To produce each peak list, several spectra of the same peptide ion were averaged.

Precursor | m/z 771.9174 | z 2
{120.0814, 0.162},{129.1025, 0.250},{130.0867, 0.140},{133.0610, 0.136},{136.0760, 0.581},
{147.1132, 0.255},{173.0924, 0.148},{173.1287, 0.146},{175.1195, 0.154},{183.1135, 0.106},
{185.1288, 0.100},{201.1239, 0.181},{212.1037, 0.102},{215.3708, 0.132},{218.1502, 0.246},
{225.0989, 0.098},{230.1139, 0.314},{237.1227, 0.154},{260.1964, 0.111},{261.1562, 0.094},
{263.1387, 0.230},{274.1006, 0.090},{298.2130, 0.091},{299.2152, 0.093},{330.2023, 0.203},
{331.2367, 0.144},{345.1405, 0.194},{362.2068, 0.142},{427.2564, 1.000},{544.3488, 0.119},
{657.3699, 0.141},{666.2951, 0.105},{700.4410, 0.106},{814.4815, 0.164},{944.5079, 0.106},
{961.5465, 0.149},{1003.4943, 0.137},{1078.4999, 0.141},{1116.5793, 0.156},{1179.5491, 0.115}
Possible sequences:
1. ATGDIATVHHLPPTL - near certain, 99%
Mods: none
Calculated mass: 1541.8202 Da
Share of listed intensity explained: 34%
Protein match: Outer membrane protein W (ompW, P0A915)
Position in protein: 90-104
Species: Escherichia coli
Interpreted peaks: 427.26 -> y4; 230.11 -> b3; 330.20 -> y3; 345.14 -> b4; 1116.58 -> b11; 173.09 -> b2; 657.37 -> y12^2; 1003.49 -> b10; 212.10 -> b3-18; 274.10 -> internal-TGD

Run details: Origin (species): Escherichia coli. Fragmentation: HCD.